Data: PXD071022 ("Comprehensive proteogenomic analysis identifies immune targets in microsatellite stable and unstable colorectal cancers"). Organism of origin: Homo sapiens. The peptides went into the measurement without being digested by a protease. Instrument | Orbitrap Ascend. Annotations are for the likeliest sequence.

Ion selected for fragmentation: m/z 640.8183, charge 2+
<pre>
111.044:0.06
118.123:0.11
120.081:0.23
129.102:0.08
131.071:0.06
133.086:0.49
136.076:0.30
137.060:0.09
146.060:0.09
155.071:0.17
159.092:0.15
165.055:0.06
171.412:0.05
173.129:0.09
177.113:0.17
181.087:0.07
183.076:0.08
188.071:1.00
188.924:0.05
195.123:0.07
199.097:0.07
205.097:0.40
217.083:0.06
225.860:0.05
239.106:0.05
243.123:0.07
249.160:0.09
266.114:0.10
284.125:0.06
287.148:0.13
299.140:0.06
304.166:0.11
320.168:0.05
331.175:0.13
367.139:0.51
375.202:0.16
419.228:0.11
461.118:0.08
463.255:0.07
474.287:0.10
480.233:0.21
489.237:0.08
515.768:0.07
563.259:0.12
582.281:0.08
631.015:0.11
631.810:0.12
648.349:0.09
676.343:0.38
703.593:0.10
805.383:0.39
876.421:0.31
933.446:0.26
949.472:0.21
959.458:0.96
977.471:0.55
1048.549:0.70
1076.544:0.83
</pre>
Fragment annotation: 205.097 y1 +W, 304.166 y2 +V, 563.259 b4, 676.343 b5 +L, 805.383 b6 +E, 876.421 b7 +A, 977.471 b8 +T, 489.237 b8^2+, 1076.544 b9 +V, 959.458 b8-18, 480.233 b8-18^2+, 648.349 a5, 949.472 a8, 1048.549 a9, 631.810 parent-18^2+, 136.076 immonium Y, 159.092 immonium W
Best hit: RENYLEATVW
Confidence: 99%
Modifications: none | Mass error: +1.8 ppm | Share of listed intensity explained: 52% | Bond coverage: 6 of 9 | Organism: Homo sapiens | Neutral mass: 1279.622 Da | Residues the ladder does not order: R1-Y4